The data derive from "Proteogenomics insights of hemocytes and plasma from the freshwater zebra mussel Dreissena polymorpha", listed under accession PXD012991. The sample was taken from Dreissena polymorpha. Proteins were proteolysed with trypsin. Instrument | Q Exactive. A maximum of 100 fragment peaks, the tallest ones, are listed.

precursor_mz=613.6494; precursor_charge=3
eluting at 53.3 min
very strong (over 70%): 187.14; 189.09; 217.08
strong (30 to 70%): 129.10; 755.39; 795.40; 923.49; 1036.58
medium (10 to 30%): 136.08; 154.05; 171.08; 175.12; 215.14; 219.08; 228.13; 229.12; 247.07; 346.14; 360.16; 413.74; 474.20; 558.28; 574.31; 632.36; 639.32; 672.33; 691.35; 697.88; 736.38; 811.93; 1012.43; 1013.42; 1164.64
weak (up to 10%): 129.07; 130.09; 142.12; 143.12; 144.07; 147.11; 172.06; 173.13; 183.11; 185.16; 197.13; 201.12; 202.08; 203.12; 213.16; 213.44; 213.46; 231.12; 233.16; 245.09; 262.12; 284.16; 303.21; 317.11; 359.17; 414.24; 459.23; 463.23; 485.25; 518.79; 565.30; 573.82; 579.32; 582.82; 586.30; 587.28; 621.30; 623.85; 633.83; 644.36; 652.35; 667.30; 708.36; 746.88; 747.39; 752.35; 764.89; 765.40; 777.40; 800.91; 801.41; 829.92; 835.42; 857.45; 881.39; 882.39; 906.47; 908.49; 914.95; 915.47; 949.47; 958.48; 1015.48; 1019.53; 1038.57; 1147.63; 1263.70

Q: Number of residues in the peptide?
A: Residue count: 15.

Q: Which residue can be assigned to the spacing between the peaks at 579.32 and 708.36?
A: Taking the difference yields 129.04, in agreement with glutamate (E), residue mass 129.04.

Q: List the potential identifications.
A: SEIDMVQIKSEFERK (99%)

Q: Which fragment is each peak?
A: 147.11 = y1; 303.21 = y2; 579.32 = y4; 708.36 = y5; 795.40 = y6; 923.49 = y7; 1036.58 = y8; 518.79 = y8(2+); 1164.64 = y9; 582.82 = y9(2+); 1263.70 = y10; 632.36 = y10(2+); 697.88 = y11(2+); 755.39 = y12(2+); 811.93 = y13(2+); 217.08 = b2; 129.10 = y1-H2O; 130.09 = y1-NH3; 691.35 = y5-NH3; 777.40 = y6-H2O; 906.47 = y7-NH3; 573.82 = y9-H2O(2+); 574.31 = y9-NH3(2+); 623.85 = y10-NH3(2+); 746.88 = y12-NH3(2+); 189.09 = a2; 201.12 = internal-ID-CO; 203.12 = internal-MV-CO; 219.08 = internal-DM-CO; 228.13 = internal-VQ; 229.12 = internal-ID; 231.12 = internal-MV; 247.07 = internal-DM; 346.14 = internal-DMV; 359.17 = internal-MVQ; 360.16 = internal-IDM; 459.23 = internal-IDMV; 474.20 = internal-DMVQ

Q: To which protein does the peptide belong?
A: Annexin (DPMN_098065, A0A9D4R6A9), residues 286 to 300.